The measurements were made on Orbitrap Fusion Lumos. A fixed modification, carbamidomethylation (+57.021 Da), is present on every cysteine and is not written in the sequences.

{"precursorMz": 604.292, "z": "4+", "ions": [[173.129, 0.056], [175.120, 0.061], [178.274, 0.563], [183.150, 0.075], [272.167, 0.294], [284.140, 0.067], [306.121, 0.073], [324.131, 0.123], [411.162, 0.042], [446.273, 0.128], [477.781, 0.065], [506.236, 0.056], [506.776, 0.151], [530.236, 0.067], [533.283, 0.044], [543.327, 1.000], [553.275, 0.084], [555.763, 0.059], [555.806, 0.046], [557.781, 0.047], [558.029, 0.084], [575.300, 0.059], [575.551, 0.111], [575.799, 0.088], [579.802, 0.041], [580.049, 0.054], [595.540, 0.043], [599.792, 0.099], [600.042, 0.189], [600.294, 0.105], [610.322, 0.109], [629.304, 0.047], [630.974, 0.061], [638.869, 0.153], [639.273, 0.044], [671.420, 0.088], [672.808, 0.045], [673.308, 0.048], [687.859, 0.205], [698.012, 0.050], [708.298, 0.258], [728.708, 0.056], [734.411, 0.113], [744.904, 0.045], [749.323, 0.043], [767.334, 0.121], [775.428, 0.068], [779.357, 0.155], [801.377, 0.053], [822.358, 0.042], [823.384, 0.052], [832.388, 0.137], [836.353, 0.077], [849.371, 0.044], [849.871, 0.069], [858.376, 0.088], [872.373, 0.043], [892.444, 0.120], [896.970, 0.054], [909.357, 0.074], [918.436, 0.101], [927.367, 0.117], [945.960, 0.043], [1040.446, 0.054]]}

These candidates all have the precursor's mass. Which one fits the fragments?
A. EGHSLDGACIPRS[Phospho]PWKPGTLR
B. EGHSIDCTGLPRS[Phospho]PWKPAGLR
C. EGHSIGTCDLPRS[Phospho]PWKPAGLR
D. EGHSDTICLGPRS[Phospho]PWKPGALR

A fits best. Ion matches (b and y): 16 for A, 6 for B, 5 for C and 3 for D.

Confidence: 0.99
Peak identities: 175.120 [y1], 272.167 [y5 2+], 284.140 [internal-PW], 306.121 [b3-H2O], 324.131 [b3], 411.162 [b4], 446.273 [y4], 477.781 [y8 2+], 506.236 [b5-H2O], 543.327 [y5], 557.781 [y19 4+], 558.029 [y19 4+ isotope], 579.802 [prec-H3PO4 4+], 580.049 [prec-H3PO4 4+ isotope], 599.792 [prec-H2O 4+], 600.042 [prec-NH3 4+], 600.294 [prec-NH3 4+ isotope], 630.974 [y16 3+], 638.869 [y11-H3PO4 2+], 639.273 [b6], 671.420 [y6], 687.859 [y11 2+], 749.323 [b8-H2O], 767.334 [b8], 775.428 [y13-H3PO4 2+], 823.384 [b15-H3PO4 2+], 832.388 [internal-PRS[Phospho]PWK], 872.373 [b15 2+], 896.970 [y16-H3PO4 2+], 909.357 [b9-H2O], 927.367 [b9], 945.960 [y16 2+], 1040.446 [b10]